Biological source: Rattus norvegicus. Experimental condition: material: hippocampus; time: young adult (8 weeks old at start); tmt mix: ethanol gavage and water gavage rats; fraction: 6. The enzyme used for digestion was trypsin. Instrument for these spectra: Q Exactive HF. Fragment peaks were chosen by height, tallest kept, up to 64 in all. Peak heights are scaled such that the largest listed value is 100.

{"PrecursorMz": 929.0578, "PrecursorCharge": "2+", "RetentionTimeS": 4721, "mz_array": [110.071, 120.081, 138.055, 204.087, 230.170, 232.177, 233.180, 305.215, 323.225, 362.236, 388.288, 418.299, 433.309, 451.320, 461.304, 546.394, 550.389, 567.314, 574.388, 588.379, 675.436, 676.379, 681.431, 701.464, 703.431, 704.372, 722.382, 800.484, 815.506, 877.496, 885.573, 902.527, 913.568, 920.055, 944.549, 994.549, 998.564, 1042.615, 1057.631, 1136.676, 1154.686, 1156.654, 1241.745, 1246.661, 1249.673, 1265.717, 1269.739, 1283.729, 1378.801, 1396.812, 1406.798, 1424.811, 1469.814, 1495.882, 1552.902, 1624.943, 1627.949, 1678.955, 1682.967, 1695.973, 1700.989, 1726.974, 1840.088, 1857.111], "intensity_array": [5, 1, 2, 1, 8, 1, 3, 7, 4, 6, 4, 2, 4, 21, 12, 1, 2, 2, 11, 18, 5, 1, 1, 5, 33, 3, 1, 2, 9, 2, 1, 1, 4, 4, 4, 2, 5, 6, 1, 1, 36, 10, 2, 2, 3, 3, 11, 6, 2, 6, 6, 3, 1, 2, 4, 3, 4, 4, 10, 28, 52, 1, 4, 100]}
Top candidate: (+304.21)-GVLEPLENLHK(+304.21) (very high)
Precursor error: -0.3 ppm
Share of listed intensity explained: 68%
Cleavages seen: 10 of 10
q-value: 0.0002
From protein: Protein TANC2 (Tanc2, F1LTE0)
Organism: Rattus norvegicus
Observed mass: 1856.101 Da
Stretches of unproven order: none
Peak annotations: 1857.111 precursor+, 1154.686 y7+, 703.431 b4+, 451.320 y1+, 588.379 y2+, 461.304 b2+, 574.388 b3+, 1269.739 b9+, 1156.654 b8+, 815.506 y4+, 305.215 cleaved tag, 1406.798 b10+, 1396.812 y9+, 1042.615 b7+, 362.236 b1+, 1283.729 y8+, 701.464 y3+, 110.071 H immonium, 675.436 a4+, 913.568 b6+, 944.549 y5+, 920.055 precursor-H2O++, 433.309 a2+, 1265.717 y8-H2O+, 704.372 int. PLENLH, 1378.801 y9-H2O+, 1495.882 y10+, 567.314 int. PLENL, 1241.745 a9+, 800.484 b5+, 885.573 a6+, 546.394 a3+, 1057.631 y6+, 1136.676 y7-H2O+